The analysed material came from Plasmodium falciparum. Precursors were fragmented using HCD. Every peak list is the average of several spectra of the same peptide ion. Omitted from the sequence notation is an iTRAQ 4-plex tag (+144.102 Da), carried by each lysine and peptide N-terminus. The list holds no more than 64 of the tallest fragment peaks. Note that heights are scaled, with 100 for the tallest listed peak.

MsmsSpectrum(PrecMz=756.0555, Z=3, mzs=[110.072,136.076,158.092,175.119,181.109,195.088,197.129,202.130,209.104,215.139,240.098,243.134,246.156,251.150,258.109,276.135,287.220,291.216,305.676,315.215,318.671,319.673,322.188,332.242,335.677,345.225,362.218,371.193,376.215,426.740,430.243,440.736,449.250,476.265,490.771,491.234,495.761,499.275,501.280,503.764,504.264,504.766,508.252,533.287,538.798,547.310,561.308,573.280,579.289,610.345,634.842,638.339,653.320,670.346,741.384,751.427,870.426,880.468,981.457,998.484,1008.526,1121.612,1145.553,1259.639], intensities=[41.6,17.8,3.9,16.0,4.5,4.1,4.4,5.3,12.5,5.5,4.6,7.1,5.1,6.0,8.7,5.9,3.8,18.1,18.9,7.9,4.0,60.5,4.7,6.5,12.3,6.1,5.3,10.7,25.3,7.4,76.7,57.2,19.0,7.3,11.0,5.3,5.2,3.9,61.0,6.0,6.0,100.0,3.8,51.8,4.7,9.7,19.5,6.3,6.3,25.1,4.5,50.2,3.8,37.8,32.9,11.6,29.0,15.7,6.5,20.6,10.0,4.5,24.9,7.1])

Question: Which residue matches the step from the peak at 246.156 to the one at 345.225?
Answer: Peak-to-peak difference 99.069; matches valine (V), residue mass 99.068.

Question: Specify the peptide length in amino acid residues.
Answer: 19 amino acid residues.

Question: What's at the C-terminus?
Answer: It is arginine (R).

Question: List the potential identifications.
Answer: GLDAHLEQIFQEAHGMVAR
How sure: firm, 99%

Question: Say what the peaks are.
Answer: y1 +R = 175.119 | y2 +A = 246.156 | y3 +V = 345.225 | y4 +M = 476.265 | y5 +G = 533.287 | y6 +H = 670.346 | y6++ = 335.677 | y7 +A = 741.384 | y7++ = 371.193 | y8 +E = 870.426 | y9 +Q = 998.484 | y10 +F = 1145.553 | y10++ = 573.280 | b1 +G = 202.130 | b2 +L = 315.215 | b3 +D = 430.243 | b4 +A = 501.280 | b5 +H = 638.339 | b5++ = 319.673 | b6 +L = 751.427 | b6++ = 376.215 | b7 +E = 880.468 | b7++ = 440.736 | b8 +Q = 1008.526 | b8++ = 504.766 | b9 +I = 1121.612 | b9++ = 561.308 | b10++ +F = 634.842 | y1-NH3 = 158.092 | y6-NH3 = 653.320 | y9-NH3 = 981.457 | y9-NH3++ = 491.234 | b8-H2O++ = 495.761 | a2 = 287.220 | a5 = 610.345 | int(AH-CO) = 181.109 | int(HG) = 195.088 | int(AH) = 209.104 | int(LE-CO) = 215.139 | int(EQ-H2O) = 240.098 | int(LE) = 243.134 | int(HL) = 251.150 | int(EQ) = 258.109 | int(FQ) = 276.135 | int(AHL) = 322.188 | int(HLEQ) = 508.252 | immonium H = 110.072